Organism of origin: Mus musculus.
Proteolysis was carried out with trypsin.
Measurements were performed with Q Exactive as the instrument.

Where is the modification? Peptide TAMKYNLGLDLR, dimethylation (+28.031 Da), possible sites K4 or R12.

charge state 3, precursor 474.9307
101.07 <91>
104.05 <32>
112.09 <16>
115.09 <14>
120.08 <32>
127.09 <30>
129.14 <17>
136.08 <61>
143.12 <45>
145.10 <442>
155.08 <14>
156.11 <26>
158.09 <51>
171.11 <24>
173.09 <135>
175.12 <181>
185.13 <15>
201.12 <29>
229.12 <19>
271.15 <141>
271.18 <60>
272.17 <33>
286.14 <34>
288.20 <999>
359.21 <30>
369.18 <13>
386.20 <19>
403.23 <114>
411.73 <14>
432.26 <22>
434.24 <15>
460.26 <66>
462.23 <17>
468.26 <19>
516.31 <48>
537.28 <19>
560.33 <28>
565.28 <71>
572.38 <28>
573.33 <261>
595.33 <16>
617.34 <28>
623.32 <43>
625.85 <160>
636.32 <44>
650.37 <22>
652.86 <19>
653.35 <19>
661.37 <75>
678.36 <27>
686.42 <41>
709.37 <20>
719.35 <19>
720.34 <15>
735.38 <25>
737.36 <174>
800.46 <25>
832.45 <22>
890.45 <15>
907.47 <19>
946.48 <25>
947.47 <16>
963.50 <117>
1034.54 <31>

Modification site K4, peptide TAMK(me2)YNLGLDLR. The assignment to K4 agrees with y1 at 175.12, y2 at 288.20 and y5 at 573.33, while the assignment to R12 does not.

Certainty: fairly confident, 90%
Fragment assignments: 104.05 = immonium M | 112.09 = immonium R-NH3 | 136.08 = immonium Y | 143.12 = LG-CO internal | 145.10 = a2 | 155.08 = b2-H2O | 158.09 = y1-NH3 | 171.11 = LG internal | 173.09 = b2 | 175.12 = y1 | 201.12 = LD-CO internal | 229.12 = LD internal | 271.18 = y2-NH3 | 286.14 = GLD internal | 288.20 = y2 | 359.21 = AMK(me2) internal | 369.18 = b6^2 | 386.20 = y3-NH3 | 403.23 = y3 | 432.26 = a4 | 434.24 = K(me2)YN internal | 460.26 = b4 | 516.31 = y4 | 560.33 = y9^2 | 565.28 = MK(me2)YN internal | 573.33 = y5 | 595.33 = a5 | 617.34 = y10-NH3^2 | 623.32 = b5 | 625.85 = y10^2 | 652.86 = y11-NH3^2 | 661.37 = y11^2 | 686.42 = y6 | 709.37 = a6 | 719.35 = b6-H2O | 720.34 = b6-NH3 | 737.36 = b6 | 800.46 = y7 | 890.45 = b8-NH3 | 907.47 = b8